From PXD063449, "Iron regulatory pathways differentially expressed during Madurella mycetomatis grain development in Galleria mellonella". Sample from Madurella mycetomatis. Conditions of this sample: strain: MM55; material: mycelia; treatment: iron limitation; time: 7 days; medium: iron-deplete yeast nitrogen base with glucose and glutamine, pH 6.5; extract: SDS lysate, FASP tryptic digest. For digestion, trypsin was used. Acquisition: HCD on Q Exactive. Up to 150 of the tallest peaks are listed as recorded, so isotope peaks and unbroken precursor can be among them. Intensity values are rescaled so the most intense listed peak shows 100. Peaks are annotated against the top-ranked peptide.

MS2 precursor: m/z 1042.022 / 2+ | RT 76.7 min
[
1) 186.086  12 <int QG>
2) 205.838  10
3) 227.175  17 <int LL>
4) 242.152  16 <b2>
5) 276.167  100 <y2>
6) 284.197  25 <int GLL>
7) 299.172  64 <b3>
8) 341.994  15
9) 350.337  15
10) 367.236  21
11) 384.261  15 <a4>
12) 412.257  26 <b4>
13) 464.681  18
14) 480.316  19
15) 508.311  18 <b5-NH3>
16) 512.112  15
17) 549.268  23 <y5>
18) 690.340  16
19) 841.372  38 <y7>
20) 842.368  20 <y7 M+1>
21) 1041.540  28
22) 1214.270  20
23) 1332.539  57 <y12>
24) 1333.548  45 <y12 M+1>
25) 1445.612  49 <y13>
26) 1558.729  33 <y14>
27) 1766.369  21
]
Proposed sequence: IQGLLLLGTSMDYESADTR - confident, 99%
Mods: none
Cleavages seen: 9 of 18
Protein match: Dihydrolipoyllysine-residue acetyltransferase component of acetoin cleaving system (MMYC01_207741, A0A175VWF8)
Taxon: Madurella mycetomatis
Residues the ladder does not order: I1-Q2, G8-D12, Y13-E14, S15-D17, T18-R19